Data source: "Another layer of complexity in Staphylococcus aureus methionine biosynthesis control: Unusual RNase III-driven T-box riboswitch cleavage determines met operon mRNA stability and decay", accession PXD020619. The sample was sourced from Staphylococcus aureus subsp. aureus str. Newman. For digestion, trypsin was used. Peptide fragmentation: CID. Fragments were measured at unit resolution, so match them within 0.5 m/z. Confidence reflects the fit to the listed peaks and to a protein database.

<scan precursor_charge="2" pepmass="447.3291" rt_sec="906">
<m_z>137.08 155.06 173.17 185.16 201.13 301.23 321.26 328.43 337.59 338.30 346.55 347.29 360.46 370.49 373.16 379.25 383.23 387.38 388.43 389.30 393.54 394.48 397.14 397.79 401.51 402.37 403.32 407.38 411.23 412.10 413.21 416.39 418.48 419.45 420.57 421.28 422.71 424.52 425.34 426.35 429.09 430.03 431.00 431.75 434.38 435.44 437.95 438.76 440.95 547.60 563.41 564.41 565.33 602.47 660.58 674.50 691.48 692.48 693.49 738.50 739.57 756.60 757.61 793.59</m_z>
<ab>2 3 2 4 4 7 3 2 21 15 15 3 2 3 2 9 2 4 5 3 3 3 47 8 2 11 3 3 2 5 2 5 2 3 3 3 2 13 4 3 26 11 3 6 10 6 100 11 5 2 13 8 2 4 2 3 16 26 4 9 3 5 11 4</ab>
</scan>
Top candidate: K(+8.01)PILLK(+8.01)R(+10.01) (99%)
Mods: a heavy SILAC label on K1, a heavy SILAC label on K6 and a heavy SILAC label on R7
Calculated monoisotopic mass: 892.6432 Da
Precursor mass error: +0.5 ppm
Bonds covered: 6 of 6
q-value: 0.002
Taxon: Staphylococcus aureus
Marked peaks:
y(1) 185.16
y(2) 321.26
b(3) 347.29
y(6)²⁺ 379.25
y(3)-H2O 416.39
y(3) 434.38
prec-H2O²⁺ 437.95
y(5) 660.58
b(6)-H2O 691.48
b(6)-NH3 692.48
b(6)-NH3 M+1 693.49
y(6) 757.61